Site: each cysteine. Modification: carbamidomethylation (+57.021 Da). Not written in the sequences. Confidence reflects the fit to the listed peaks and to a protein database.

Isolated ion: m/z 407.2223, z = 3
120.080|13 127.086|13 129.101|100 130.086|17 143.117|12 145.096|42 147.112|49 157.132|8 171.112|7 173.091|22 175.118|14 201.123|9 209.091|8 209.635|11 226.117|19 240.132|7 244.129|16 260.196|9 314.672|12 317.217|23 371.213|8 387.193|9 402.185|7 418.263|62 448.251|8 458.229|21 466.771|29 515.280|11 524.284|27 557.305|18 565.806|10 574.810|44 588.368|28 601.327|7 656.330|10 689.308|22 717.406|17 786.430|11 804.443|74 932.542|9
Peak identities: y1-18 = 129.101, y8 = 804.443, y4 = 418.263, y1 = 147.112, y11(2+) = 574.810, a2 = 145.096, y9(2+) = 466.771, y6 = 588.368, y10(2+) = 524.284, y3 = 317.217, b2 = 173.091, b7 = 689.308, y7 = 717.406, y1-17 = 130.086, int(DK) = 244.129, int(GI-28) = 143.117, y4(2+) = 209.635, y10-18(2+) = 515.280, y8-18 = 786.430, y11-18(2+) = 565.806, y4-17(2+) = 201.123, y2 = 260.196, y9 = 932.542, int(GI) = 171.112
Best match: ATDKSEGITGLK
Estimated confidence: 99%
Lower-ranked matches: none
Calculated mass: 1218.6456 Da
Bonds covered: 11 of 11
Protein: DNA replication licensing factor mcm-6 (mcm-6, P34647)
Species: Caenorhabditis elegans
Observed mass: 1218.645 Da

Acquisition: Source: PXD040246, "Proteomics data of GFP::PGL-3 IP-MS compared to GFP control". This one is from Caenorhabditis elegans. Sample conditions: material: embryos; treatment: heat stress (26 °C); extract: GFP-Trap immunoprecipitation. The enzyme used for digestion was trypsin. Run on Orbitrap Exploris 480, fragmented with HCD.